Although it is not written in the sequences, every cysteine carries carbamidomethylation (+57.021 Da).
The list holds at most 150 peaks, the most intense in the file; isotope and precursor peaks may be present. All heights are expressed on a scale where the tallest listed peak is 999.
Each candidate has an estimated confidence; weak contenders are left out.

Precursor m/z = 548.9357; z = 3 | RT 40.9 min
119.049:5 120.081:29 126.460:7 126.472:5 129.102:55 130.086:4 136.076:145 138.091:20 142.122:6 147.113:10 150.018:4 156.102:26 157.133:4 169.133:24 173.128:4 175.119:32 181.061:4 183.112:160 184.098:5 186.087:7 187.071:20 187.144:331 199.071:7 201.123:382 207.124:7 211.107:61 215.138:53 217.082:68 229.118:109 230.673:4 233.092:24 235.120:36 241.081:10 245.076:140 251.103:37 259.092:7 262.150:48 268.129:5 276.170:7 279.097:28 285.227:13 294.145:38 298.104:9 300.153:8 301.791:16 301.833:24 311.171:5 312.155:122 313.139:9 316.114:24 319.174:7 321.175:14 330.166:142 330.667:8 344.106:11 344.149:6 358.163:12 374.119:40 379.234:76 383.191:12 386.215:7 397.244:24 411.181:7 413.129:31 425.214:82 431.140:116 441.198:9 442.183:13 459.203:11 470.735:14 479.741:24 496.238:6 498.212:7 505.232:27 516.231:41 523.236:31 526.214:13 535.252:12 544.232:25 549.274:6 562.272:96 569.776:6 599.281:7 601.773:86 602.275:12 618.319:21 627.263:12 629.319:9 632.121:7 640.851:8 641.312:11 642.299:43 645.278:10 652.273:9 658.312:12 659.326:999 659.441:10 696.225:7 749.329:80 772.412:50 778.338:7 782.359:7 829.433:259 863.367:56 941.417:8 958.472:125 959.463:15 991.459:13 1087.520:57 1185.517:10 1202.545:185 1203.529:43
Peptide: EVTIDEEGLPHYSR, probability 0.99
Elemental formula: C71H109N19O26
Monoisotopic mass: 1643.7791 Da
Intensity explained: 76%
Cleavages seen: 12 of 13
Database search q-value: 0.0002
Protein: tyrosinase (SMACR_01459, A0A8S8ZTB1)
Location: 709-722
Species: Sordaria macrospora
Cleavage: one end was not made by the enzyme
Matched peaks: 136.076: Imm-Y, 175.119: y1, 187.071: int EG, 187.144: int TI-CO, 201.123: a2, 207.124: int PH-CO, 211.107: b2-H2O, 215.138: int TI, 217.082: int DE-CO, 229.118: b2, 233.092: int YS-H2O, 235.120: int PH, 241.081: int EE-H2O, 245.076: int DE, 251.103: int YS, 259.092: int EE, 262.150: y2, 298.104: int EEG-H2O, 300.153: int EGL, 312.155: b3-H2O, 316.114: int EEG, 330.166: b3, 358.163: int IDE, 374.119: int DEE, 425.214: y3, 431.140: int DEEG, 470.735: y8-H2O²⁺, 479.741: y8²⁺, 535.252: y9-H2O²⁺, 562.272: y4, 601.773: y10²⁺, 602.275: y10²⁺ 13C, 641.312: y5-H2O, 642.299: y5-NH3, 658.312: y11²⁺, 659.326: y5, 772.412: y6, 829.433: y7, 958.472: y8, 1087.520: y9, 1185.517: y10-NH3, 1202.545: y10

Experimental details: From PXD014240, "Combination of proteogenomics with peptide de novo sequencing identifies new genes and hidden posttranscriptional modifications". Species: Sordaria macrospora. The sample: strain: R19027 (wild type); genotype: wild type; genome: PRJNA391581; material: mycelium; time: 7 days; medium: BMM liquid medium; method: trypsin digestion, pH 8. Peptides were produced with trypsin as the protease.